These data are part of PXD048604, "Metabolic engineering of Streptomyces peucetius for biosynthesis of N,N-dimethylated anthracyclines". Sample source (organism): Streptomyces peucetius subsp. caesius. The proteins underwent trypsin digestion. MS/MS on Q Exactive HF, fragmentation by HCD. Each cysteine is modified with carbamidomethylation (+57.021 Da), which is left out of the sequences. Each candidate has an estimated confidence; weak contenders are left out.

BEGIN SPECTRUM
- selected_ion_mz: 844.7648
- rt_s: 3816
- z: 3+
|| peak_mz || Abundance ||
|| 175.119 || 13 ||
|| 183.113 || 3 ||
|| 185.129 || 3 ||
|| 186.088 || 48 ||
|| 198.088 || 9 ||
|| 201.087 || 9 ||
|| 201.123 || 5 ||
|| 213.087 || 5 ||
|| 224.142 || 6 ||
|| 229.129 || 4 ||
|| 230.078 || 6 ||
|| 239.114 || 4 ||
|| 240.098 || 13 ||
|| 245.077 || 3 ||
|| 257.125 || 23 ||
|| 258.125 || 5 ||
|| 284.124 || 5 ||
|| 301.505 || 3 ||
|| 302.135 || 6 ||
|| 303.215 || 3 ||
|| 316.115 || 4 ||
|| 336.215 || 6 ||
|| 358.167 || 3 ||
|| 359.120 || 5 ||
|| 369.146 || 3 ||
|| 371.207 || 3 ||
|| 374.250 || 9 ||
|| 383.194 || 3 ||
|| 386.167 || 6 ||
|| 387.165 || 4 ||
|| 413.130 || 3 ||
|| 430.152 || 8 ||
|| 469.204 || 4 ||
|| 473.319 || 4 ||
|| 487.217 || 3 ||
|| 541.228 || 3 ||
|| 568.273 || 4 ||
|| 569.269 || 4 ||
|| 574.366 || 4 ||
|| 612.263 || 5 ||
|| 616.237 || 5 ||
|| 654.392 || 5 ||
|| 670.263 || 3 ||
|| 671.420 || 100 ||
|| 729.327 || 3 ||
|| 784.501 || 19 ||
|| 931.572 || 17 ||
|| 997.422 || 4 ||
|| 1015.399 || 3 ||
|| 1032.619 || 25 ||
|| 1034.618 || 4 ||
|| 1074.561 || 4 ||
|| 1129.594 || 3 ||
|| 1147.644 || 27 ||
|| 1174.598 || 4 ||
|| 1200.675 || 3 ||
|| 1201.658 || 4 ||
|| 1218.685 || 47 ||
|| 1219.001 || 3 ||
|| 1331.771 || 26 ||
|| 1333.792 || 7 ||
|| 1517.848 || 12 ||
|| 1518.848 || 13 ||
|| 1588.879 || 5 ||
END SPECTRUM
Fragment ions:
- y1, 175.119
- internal-TV-H2O, 183.113
- internal-LA, 185.129
- b2, 186.088
- internal-AE, 201.087
- internal-TV, 201.123
- a3, 229.129
- internal-ND, 230.078
- b3-H2O, 239.114
- b3-NH3, 240.098
- internal-DE, 245.077
- b3, 257.125
- internal-AW, 258.125
- internal-AET-H2O, 284.124
- internal-AET, 302.135
- y2, 303.215
- internal-DEA, 316.115
- y6^2, 336.215
- internal-NDE, 359.120
- internal-AWL, 371.207
- y3, 374.250
- b4, 386.167
- internal-EAW, 387.165
- b5-H2O, 469.204
- y4, 473.319
- b5, 487.217
- b6-H2O, 568.273
- y5, 574.366
- y6-NH3, 654.392
- y6, 671.420
- y7, 784.501
- y8, 931.572
- b10-H2O, 997.422
- y9, 1032.619
- y10, 1147.644
- y11-H2O, 1200.675
- y11-NH3, 1201.658
- y11, 1218.685
- y12, 1331.771
- y13, 1517.848
- y13 13C, 1518.848
- y14, 1588.879
Interpretation: NAAETVNDEAWLADTFIPTVAKR
Estimated probability: 0.99
Other possibilities: n/a
Modified residues: none
Theoretical neutral mass: 2531.2656 Da
Precursor error: +2.7 ppm
Cleavages seen: 18 of 22
Residues whose order the peaks leave open: N1-A2, V6-E9